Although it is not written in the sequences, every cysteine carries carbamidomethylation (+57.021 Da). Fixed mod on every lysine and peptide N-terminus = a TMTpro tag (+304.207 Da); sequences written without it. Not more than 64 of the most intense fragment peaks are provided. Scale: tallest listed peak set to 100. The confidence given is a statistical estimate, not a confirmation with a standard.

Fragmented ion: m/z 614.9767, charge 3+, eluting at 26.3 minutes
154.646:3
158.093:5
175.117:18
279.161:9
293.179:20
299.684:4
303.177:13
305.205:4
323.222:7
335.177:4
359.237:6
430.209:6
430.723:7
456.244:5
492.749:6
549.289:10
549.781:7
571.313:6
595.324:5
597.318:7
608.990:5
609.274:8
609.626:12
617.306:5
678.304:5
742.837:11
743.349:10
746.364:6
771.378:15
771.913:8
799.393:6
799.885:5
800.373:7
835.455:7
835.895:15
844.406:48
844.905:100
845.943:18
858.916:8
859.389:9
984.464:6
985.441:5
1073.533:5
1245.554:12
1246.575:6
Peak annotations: 175.117 y1 +R, 359.237 y3 +LA, 746.364 y6 +EEE, 1245.554 y11, 299.684 b2^2+ +HR, 456.244 b5^2+ +PSE, 549.289 b7^2+ +AD, 742.837 b10^2+ +EEE, 799.393 b11^2+ +L, 158.093 y1-NH3
Possible sequences:
- HRPSEADEEELAR | 90%
Elemental formula: C70[13C]7H124N22[15N]2O28 | Calculated mass: 1841.9192 Da | Precursor error: -5.9 ppm | Bond coverage: 6 of 12 | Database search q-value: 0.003 | Protein match: AP-3 complex subunit delta-1 (AP3D1, O14617) | Stretches of unproven order: H1-R2, P3-E5, A6-D7

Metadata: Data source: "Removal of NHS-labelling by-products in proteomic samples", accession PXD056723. The study's record names Homo sapiens and Bos taurus. Conditions of this sample: strain: Expi293; material: cell line tryptic peptides; treatment: Tris quench. enzyme=trypsin. Instrument: Orbitrap Ascend, HCD.